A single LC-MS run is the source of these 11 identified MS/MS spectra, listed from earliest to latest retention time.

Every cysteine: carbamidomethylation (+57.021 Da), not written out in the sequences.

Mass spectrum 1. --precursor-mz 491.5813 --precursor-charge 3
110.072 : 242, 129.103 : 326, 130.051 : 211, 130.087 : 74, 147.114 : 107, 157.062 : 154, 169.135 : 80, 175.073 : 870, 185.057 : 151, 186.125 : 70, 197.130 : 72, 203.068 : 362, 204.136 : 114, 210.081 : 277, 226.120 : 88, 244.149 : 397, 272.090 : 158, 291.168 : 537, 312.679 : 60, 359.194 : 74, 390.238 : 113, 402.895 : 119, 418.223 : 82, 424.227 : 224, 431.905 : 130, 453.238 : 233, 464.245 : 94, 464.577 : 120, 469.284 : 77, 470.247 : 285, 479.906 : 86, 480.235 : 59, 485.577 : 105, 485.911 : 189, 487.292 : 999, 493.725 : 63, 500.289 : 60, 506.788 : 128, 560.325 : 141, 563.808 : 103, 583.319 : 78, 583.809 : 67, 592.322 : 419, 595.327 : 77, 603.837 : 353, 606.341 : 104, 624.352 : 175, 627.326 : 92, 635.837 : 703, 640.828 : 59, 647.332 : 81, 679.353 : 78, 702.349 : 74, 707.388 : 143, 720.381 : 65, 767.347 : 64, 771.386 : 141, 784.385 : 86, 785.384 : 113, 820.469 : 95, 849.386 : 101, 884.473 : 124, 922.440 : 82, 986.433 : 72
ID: DSSGNKIM(ox)HPVSGK (99%)
PTMs: oxidation on M8
Calculated monoisotopic mass: 1471.7089 Da
Error: +8.9 ppm
Bonds covered: 13 of 13
Interpreted peaks:
  110.072 imm(H)
  129.103 y1-18
  130.087 y1-17
  147.114 y1
  169.135 internal PV-28
  175.073 a2
  185.057 b2-18
  186.125 y2-18
  197.130 internal PV
  203.068 b2
  204.136 y2
  244.149 y5(2+)
  272.090 b3-18
  291.168 y3
  312.679 y6(2+)
  390.238 y4
  424.227 y12(3+)
  453.238 y13(3+)
  469.284 y5-18
  470.247 p-64(3+)
  485.577 p-18(3+)
  487.292 y5
  493.725 b9(2+)
  506.788 y9(2+)
  560.325 y11-64(2+)
  563.808 y10(2+)
  583.319 y11-18(2+)
  583.809 y11-17(2+)
  592.322 y11(2+)
  603.837 y12-64(2+)
  606.341 y6-18
  624.352 y6
  627.326 y12-17(2+)
  635.837 y12(2+)
  679.353 y13(2+)
  702.349 b7
  707.388 y7-64
  771.386 y7
  785.384 b8-64
  820.469 y8-64
  849.386 b8
  884.473 y8
  922.440 b9-64

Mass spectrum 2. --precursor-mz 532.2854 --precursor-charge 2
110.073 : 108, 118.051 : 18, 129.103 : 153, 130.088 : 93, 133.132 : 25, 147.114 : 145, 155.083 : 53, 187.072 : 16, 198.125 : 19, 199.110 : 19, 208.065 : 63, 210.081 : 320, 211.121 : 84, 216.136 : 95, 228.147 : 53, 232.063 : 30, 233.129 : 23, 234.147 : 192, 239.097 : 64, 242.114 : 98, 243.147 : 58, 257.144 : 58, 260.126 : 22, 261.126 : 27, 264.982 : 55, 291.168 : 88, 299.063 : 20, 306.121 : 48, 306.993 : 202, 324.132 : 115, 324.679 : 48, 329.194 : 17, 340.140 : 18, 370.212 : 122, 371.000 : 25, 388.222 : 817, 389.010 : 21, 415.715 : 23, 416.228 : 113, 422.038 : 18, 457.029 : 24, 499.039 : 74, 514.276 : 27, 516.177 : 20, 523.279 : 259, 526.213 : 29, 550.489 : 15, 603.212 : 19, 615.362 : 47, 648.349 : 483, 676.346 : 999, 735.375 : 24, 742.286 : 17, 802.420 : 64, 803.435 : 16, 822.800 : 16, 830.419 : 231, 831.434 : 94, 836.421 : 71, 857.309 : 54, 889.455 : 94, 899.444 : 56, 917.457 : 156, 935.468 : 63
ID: ARTSPYPGSK (99%)
PTMs: none
Calculated monoisotopic mass: 1062.5458 Da
Error: +9.8 ppm
Bonds covered: 8 of 9
Interpreted peaks:
  129.103 y1-18
  130.088 y1-17
  147.114 y1
  155.083 internal PG
  211.121 b2-17
  216.136 y2-18
  228.147 b2
  233.129 internal PY-28
  234.147 y2
  242.114 internal PGS
  257.144 b5(2+)
  261.126 internal PY
  291.168 y3
  329.194 b3
  370.212 y4-18
  388.222 y4
  415.715 b8(2+)
  416.228 b4
  523.279 p-18(2+)
  648.349 a6
  676.346 b6
  735.375 y7
  830.419 b8
  836.421 y8
  889.455 a9
  899.444 b9-18
  917.457 b9

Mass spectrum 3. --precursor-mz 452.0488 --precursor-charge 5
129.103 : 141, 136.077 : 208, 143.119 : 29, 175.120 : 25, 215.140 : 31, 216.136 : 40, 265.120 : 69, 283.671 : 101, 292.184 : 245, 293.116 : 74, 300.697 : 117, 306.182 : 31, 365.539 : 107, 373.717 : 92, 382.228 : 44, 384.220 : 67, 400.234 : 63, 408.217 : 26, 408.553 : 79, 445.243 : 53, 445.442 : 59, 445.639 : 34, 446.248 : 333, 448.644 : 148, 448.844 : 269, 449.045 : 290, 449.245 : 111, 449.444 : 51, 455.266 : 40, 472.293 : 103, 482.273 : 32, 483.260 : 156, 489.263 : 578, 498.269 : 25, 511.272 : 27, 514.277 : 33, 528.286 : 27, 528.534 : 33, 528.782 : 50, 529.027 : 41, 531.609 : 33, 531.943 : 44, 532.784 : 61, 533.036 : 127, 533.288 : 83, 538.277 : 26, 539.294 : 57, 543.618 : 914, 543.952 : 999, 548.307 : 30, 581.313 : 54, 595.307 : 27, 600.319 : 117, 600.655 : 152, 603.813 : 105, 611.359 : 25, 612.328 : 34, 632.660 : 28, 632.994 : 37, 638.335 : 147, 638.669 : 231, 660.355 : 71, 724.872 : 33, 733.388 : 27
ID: KSKNGLYEIENGRPRNPAGR (99%)
PTMs: none
Calculated monoisotopic mass: 2255.1883 Da
Error: +8.5 ppm
Bonds covered: 13 of 19
Interpreted peaks:
  136.077 imm(Y)
  175.120 y1
  216.136 b2
  265.120 internal YE-28
  293.116 internal YE
  306.182 b6-17(2+)
  365.539 y10(3+)
  384.220 y7(2+)
  400.234 y4
  408.553 y11(3+)
  446.248 y12(3+)
  448.644 p-17(5+)
  448.844 p-17(5+)+i
  449.045 p-17(5+)+2i
  449.245 p-17(5+)+3i
  482.273 y9-17(2+)
  489.263 y13(3+)
  498.269 b5-17
  514.277 y5
  539.294 y10-17(2+)
  543.618 y14(3+)
  543.952 y14(3+)+i
  581.313 y15(3+)
  600.319 y16(3+)
  600.655 y16(3+)+i
  603.813 y11-17(2+)
  611.359 b6-17
  612.328 y11(2+)
  638.335 y17(3+)
  638.669 y17(3+)+i
  660.355 y12-17(2+)
  724.872 y13-17(2+)
  733.388 y13(2+)

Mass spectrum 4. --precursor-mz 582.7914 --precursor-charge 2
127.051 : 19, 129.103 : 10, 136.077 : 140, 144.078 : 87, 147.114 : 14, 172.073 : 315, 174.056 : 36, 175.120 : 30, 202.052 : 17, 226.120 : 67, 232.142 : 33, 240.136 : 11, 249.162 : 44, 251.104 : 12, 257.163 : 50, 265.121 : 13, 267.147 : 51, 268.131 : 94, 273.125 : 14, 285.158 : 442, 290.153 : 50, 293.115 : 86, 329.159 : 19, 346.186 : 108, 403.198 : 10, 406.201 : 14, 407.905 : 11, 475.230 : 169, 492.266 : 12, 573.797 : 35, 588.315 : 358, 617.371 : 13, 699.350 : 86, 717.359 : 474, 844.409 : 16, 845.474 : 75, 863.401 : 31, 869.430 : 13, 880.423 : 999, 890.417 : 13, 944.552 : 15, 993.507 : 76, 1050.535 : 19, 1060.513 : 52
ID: NGLYEIENGR (99%)
PTMs: none
Calculated monoisotopic mass: 1163.5571 Da
Error: +9.6 ppm
Bonds covered: 9 of 9
Interpreted peaks:
  136.077 imm(Y)
  144.078 a2
  172.073 b2
  175.120 y1
  232.142 y2
  257.163 a3
  265.121 internal YE-28
  267.147 b3-18
  268.131 b3-17
  285.158 b3
  293.115 internal YE
  329.159 y3-17
  346.186 y3
  406.201 internal LYE
  475.230 y4
  588.315 y5
  699.350 y6-18
  717.359 y6
  863.401 y7-17
  880.423 y7
  993.507 y8
  1050.535 y9

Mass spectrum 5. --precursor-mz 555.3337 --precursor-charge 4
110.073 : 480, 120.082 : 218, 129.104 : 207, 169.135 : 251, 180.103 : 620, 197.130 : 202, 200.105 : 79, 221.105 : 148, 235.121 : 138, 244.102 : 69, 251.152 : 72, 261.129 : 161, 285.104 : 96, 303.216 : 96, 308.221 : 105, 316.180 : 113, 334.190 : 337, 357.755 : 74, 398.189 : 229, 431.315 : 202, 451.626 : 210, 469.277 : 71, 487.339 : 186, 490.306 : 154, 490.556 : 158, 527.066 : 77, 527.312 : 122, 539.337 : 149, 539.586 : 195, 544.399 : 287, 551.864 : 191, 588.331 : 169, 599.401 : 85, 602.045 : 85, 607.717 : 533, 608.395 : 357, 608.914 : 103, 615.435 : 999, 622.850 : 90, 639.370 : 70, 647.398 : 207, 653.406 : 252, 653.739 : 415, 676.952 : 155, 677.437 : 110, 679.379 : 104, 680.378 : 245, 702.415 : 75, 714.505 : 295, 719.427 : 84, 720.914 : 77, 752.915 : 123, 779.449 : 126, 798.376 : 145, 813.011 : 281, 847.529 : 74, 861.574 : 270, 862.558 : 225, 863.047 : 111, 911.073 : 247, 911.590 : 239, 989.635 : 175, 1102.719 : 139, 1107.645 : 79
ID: IM(ox)HPVSGKHILQFVAIKRK (99%)
PTMs: oxidation on M2
Calculated monoisotopic mass: 2217.2932 Da
Error: +5.6 ppm
Bonds covered: 13 of 18
Interpreted peaks:
  110.073 imm(H)
  120.082 imm(F)
  129.104 y1-18
  197.130 b2-64
  235.121 internal HP
  251.152 internal HI
  261.129 b2
  285.104 internal M(ox)H
  303.216 y2
  308.221 y5(2+)
  334.190 b3-64
  357.755 y6(2+)
  398.189 b3
  431.315 y3
  451.626 y11(3+)
  490.306 y17(4+)
  490.556 y17(4+)+i
  527.066 y18(4+)
  527.312 y18(4+)+i
  539.337 p-64(4+)
  539.586 p-64(4+)+i
  544.399 y4
  551.864 y9(2+)
  607.717 y16(3+)
  615.435 y5
  639.370 b17(3+)
  653.406 y17(3+)
  653.739 y17(3+)+i
  679.379 b12(2+)
  702.415 y18(3+)
  714.505 y6
  752.915 b13(2+)
  813.011 y14(2+)
  861.574 y7
  911.073 y16(2+)
  989.635 y8
  1102.719 y9

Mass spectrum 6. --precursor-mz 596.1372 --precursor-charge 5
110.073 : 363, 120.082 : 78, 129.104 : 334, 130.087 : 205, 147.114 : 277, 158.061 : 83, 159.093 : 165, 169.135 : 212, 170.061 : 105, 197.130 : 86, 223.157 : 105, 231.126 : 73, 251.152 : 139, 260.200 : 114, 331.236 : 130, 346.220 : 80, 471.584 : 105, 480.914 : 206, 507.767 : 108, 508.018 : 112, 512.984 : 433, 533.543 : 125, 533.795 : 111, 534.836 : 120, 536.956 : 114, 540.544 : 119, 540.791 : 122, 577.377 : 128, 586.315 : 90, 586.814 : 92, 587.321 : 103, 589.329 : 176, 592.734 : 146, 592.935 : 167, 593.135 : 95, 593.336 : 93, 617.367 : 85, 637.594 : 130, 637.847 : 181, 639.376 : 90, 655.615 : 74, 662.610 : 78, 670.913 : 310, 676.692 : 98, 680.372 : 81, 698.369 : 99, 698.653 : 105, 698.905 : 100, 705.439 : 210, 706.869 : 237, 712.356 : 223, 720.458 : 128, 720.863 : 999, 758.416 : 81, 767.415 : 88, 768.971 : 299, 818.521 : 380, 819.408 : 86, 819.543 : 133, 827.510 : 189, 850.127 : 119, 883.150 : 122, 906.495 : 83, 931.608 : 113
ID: WKRDSSGNKIMHPVSGKHILQFVAIK (90%)
PTMs: none
Calculated monoisotopic mass: 2975.6280 Da
Error: +7.3 ppm
Bonds covered: 12 of 25
Interpreted peaks:
  110.073 imm(H)
  120.082 imm(F)
  129.104 y1-18
  130.087 y1-17
  147.114 y1
  159.093 imm(W)
  169.135 internal PV-28
  197.130 internal PV
  223.157 internal HI-28
  251.152 internal HI
  260.200 y2
  331.236 y3
  480.914 b12(3+)
  512.984 y14(3+)
  534.836 y9(2+)
  577.377 y5
  586.315 b4
  586.814 b10(2+)
  592.734 p-17(5+)
  592.935 p-17(5+)+i
  593.135 p-17(5+)+2i
  593.336 p-17(5+)+3i
  670.913 y12(2+)
  705.439 y6
  712.356 b12-17(2+)
  720.863 b12(2+)
  768.971 y14(2+)
  818.521 y7
  906.495 b24(3+)
  931.608 y8

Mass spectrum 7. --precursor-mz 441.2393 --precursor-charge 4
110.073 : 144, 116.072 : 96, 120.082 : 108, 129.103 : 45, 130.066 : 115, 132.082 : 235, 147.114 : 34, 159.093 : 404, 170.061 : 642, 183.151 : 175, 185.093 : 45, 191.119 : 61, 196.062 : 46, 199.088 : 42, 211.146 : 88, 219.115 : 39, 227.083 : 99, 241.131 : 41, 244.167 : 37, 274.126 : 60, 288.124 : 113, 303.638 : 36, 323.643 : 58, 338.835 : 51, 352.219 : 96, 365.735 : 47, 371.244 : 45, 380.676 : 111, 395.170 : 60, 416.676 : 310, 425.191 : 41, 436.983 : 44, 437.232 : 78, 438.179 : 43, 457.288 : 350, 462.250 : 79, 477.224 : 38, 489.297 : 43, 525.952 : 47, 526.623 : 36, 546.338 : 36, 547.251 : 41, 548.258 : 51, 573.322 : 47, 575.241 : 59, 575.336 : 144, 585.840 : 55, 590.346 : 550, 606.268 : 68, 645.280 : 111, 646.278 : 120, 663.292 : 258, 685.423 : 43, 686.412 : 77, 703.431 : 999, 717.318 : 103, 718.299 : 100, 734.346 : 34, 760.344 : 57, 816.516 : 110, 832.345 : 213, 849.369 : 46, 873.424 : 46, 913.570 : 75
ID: WGPNHAADPIITRWK (99%)
PTMs: none
Calculated monoisotopic mass: 1760.9111 Da
Error: +9.6 ppm
Bonds covered: 9 of 14
Interpreted peaks:
  110.073 imm(H)
  129.103 y1-18
  147.114 y1
  159.093 imm(W)
  183.151 internal PI-28
  211.146 internal PI
  288.124 b5-17(2+)
  323.643 b6-17(2+)
  352.219 y5(2+)
  371.244 internal ITR
  395.170 internal HAAD
  416.676 b8-17(2+)
  425.191 b8(2+)
  436.983 p-17(4+)
  437.232 p-17(4+)+i
  438.179 b4-17
  457.288 y7(2+)
  489.297 y3
  525.952 y14(3+)
  573.322 y4-17
  575.241 b5-17
  585.840 y10(2+)
  590.346 y4
  606.268 internal PNHAAD
  646.278 b6-17
  685.423 y5-18
  703.431 y5
  717.318 b7-17
  734.346 b7
  816.516 y6
  832.345 b8-17
  849.369 b8
  913.570 y7

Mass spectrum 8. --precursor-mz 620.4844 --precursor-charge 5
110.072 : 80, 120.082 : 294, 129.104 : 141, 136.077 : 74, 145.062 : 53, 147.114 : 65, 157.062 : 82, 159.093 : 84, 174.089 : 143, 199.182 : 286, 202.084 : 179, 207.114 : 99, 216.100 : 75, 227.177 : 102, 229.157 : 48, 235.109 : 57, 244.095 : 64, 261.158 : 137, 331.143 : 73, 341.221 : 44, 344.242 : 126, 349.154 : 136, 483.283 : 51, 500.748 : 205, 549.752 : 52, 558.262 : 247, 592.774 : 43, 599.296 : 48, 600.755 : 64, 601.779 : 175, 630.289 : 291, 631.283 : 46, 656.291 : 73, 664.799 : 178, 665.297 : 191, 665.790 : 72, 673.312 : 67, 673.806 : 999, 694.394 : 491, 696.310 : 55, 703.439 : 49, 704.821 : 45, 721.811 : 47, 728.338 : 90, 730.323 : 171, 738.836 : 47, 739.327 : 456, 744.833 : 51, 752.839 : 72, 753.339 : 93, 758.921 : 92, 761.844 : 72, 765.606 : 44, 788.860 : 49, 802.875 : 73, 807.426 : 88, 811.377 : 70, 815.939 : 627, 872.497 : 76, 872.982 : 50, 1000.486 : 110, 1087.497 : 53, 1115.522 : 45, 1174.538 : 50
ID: NSFSSSWFHLNTNVMSGSN(deam)GSKENSHNK (99%)
PTMs: deamidation on N19
Calculated monoisotopic mass: 3097.3584 Da
Error: +8.8 ppm
Bonds covered: 14 of 27
Interpreted peaks:
  110.072 imm(H)
  120.082 imm(F)
  129.104 y1-18
  145.062 internal SG
  147.114 y1
  159.093 imm(W)
  174.089 a2
  202.084 b2
  207.114 internal SF-28
  216.100 internal NT
  235.109 internal SF
  244.095 internal EN
  261.158 y2
  331.143 b3-18
  349.154 b3
  500.748 y9(2+)
  549.752 y10-17(2+)
  558.262 y10(2+)
  592.774 y11-18(2+)
  599.296 y5
  601.779 y11(2+)
  630.289 y12(2+)
  664.799 y13-18(2+)
  665.297 y13-17(2+)
  673.806 y13(2+)
  696.310 b12-17(2+)
  704.821 b12(2+)
  728.338 y6
  730.323 y14-18(2+)
  739.327 y14(2+)
  752.839 b13-18(2+)
  753.339 b13-17(2+)
  761.844 b13(2+)
  788.860 y15(2+)
  811.377 b14(2+)
  1000.486 y9
  1115.522 y10

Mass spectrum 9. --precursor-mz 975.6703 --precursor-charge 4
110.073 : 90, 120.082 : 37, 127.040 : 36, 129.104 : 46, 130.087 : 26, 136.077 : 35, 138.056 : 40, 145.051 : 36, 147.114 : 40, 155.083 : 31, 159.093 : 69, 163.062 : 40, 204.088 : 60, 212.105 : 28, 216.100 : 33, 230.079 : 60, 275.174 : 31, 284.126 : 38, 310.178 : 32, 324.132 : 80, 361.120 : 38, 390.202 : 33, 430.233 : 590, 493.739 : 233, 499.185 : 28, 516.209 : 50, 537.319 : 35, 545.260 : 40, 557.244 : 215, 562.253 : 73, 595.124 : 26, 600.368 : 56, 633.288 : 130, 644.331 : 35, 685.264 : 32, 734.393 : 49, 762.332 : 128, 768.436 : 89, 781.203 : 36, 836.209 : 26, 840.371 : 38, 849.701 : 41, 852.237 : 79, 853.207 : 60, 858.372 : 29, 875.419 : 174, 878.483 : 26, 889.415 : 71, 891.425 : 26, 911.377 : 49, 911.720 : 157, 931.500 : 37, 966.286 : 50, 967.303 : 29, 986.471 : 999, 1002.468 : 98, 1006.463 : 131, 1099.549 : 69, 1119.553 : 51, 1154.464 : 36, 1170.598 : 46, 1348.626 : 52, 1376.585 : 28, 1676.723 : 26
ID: NTDNAWMETEAVNYHDETGEIMDNLMLEAGDDAGK (90%)
PTMs: none
Calculated monoisotopic mass: 3898.6244 Da
Error: +7.1 ppm
Bonds covered: 13 of 34
Interpreted peaks:
  110.073 imm(H)
  129.104 y1-18
  130.087 y1-17
  136.077 imm(Y)
  147.114 y1
  159.093 imm(W)
  216.100 b2
  275.174 y3
  361.120 internal MDN
  390.202 y4
  499.185 b5-17
  516.209 b5
  562.253 y6
  633.288 y7
  685.264 b6-17
  762.332 y8
  875.419 y9
  1006.463 y10
  1119.553 y11
  1154.464 b20(2+)
  1348.626 y13

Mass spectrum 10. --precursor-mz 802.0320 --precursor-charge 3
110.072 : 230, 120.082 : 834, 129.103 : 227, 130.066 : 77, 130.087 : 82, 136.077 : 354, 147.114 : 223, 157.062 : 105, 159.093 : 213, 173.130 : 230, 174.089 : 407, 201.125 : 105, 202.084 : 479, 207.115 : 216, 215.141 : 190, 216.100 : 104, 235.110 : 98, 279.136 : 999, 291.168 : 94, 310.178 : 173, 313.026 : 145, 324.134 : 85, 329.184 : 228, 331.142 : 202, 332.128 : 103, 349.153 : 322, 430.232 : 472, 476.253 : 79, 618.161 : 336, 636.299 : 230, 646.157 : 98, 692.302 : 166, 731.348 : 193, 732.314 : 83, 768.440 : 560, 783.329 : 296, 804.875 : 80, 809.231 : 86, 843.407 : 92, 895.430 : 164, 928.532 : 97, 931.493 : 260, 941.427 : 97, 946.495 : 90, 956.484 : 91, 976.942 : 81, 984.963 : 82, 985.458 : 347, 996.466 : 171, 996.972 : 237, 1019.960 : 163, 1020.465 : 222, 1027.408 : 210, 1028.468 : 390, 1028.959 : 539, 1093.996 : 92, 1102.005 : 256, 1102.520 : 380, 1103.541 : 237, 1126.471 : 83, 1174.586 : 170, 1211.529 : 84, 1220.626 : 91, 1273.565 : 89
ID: NSFSSSWFHLNTNVM(ox)SGSNGSK (99%)
PTMs: oxidation on M15
Calculated monoisotopic mass: 2403.0550 Da
Error: +8.0 ppm
Bonds covered: 10 of 21
Interpreted peaks:
  110.072 imm(H)
  120.082 imm(F)
  129.103 y1-18
  130.087 y1-17
  147.114 y1
  159.093 imm(W)
  174.089 a2
  202.084 b2
  291.168 y3
  329.184 internal LNT
  331.142 b3-18
  332.128 b3-17
  349.153 b3
  636.299 y7
  731.348 y14(2+)
  783.329 y8
  804.875 y15(2+)
  984.963 y18(2+)
  996.466 y19-64(2+)
  996.972 y19-64(2+)+i
  1019.960 y19-17(2+)
  1020.465 y19-17(2+)+i
  1028.468 y19(2+)
  1102.005 y20(2+)
  1211.529 y12

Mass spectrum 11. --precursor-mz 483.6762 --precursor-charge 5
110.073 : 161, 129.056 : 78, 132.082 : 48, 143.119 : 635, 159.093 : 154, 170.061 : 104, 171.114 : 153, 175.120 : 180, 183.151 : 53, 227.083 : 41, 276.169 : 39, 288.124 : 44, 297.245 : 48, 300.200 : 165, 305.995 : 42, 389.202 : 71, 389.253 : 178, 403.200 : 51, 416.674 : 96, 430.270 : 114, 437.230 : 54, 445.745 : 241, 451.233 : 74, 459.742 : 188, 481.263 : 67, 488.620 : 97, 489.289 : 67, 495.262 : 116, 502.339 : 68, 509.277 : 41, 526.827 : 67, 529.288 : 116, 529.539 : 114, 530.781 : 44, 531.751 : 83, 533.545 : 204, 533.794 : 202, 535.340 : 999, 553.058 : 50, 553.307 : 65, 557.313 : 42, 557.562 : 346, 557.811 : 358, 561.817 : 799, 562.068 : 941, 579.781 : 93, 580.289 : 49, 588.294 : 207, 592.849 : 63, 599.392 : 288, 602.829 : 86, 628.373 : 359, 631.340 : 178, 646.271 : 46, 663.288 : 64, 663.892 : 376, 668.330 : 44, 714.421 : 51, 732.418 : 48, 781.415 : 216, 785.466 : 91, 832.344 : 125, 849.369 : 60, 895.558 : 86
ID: GLLGRWGPNHAADPIITRWKR (90%)
PTMs: none
Calculated monoisotopic mass: 2413.3243 Da
Error: +8.4 ppm
Bonds covered: 8 of 20
Interpreted peaks:
  110.073 imm(H)
  143.119 a2
  159.093 imm(W)
  171.114 b2
  175.120 y1
  430.270 y6(2+)
  488.620 y12(3+)
  526.827 y8-17(2+)
  535.340 y8(2+)
  592.849 y9(2+)
  628.373 y10(2+)
  663.892 y11(2+)
  732.418 y12(2+)

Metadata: Sampled organism(s): Homo sapiens. Enzyme: trypsin. Fragmented by HCD.